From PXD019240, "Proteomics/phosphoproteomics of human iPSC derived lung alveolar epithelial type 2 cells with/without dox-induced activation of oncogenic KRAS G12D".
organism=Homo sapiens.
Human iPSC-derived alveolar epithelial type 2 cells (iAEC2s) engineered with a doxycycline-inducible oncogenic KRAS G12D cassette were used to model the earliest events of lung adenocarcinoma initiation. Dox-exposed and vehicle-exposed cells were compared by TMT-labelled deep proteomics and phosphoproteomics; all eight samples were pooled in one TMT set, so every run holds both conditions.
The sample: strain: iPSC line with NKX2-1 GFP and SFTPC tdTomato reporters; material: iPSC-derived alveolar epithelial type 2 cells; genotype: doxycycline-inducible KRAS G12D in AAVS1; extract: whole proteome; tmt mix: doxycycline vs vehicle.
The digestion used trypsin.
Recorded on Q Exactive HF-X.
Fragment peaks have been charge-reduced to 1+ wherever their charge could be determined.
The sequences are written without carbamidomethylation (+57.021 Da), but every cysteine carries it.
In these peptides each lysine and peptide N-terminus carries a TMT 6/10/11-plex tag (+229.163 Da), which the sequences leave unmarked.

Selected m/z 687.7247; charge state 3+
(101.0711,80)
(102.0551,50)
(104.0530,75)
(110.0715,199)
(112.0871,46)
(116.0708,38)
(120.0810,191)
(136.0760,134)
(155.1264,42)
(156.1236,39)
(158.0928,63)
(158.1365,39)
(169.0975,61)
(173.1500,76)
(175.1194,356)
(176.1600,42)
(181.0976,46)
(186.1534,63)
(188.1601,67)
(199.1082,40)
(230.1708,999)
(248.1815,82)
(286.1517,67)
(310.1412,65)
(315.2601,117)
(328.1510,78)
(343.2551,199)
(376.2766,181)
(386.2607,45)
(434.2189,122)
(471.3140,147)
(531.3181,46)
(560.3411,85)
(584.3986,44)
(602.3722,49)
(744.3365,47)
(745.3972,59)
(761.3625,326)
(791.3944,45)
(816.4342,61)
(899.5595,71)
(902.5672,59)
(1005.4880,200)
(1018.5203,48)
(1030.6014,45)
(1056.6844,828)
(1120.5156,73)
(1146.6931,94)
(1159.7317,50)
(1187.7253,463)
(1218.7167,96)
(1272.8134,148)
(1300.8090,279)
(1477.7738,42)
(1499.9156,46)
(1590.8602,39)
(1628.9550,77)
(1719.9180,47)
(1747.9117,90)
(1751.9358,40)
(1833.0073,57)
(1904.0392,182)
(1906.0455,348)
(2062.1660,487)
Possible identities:
* LQLKDMIPTEMQR (very strong)
Theoretical neutral mass: 2060.1528 Da; Explained intensity: 60%; Backbone bonds with an ion: 9 of 12; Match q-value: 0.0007; Protein match: Rho guanine nucleotide exchange factor 1 (ARHGEF1, Q92888); Position in protein: 552-564; Measured neutral mass: 2060.152 Da; Residues the ladder does not order: P8-E10, M11-Q12
Matched peaks:
* 175.1194 = y1+
* 434.2189 = y3+
* 761.3625 = y6+
* 1005.4880 = y8+
* 1120.5156 = y9+
* 1477.7738 = y10+
* 1590.8602 = y11+
* 343.2551 = b1+
* 471.3140 = b2+
* 584.3986 = b3+
* 1056.6844 = b5+
* 1187.7253 = b6+
* 1300.8090 = b7+
* 158.0928 = y1-NH3+
* 286.1517 = y2-NH3+
* 744.3365 = y6-NH3+
* 315.2601 = a1+
* 1159.7317 = a6+
* 1272.8134 = a7+
* 181.0976 = int(PT-H2O)
* 199.1082 = int(PT)
* 310.1412 = int(PTE-H2O)
* 328.1510 = int(PTE)
* 101.0711 = imm. Q
* 102.0551 = imm. E
* 104.0530 = imm. M
* 112.0871 = imm. R-NH3
* 230.1708 = tag ion